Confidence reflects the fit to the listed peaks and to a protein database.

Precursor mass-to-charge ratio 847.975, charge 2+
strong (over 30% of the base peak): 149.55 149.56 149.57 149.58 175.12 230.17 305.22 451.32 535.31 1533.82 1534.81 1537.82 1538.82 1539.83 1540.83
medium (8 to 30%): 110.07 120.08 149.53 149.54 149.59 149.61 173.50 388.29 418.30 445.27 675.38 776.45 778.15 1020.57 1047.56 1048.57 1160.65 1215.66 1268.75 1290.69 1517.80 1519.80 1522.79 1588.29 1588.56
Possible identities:
  [+304.2071]-TELGALMGTTLQR | 0.90
PTMs: a TMTpro tag on the N-terminus | Calculated monoisotopic mass: 1693.9357 Da | Share of listed intensity explained: 16% | Cleavages seen: 5 of 12 | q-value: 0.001 | Organism: Mus musculus | Observed mass: 1693.935 Da | Order not fixed by the main ion series: T1-E2, G4-A5, L6-M7, G8-Q12
What each peak is:
| m/z | ion |
|---|---|
| 175.12 | y1 |
| 305.22 | intact tag |
| 535.31 | b2 |
| 675.38 | y6 |
| 776.45 | b5 |
| 1020.57 | b7 |
| 1047.56 | y10 |
| 1160.65 | y11 |

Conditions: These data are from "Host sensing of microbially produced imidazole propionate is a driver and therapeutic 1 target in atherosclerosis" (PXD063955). The sample originates from Mus musculus. For digestion, trypsin was used. The measurements used Orbitrap Fusion as the mass spectrometer and HCD for fragmentation.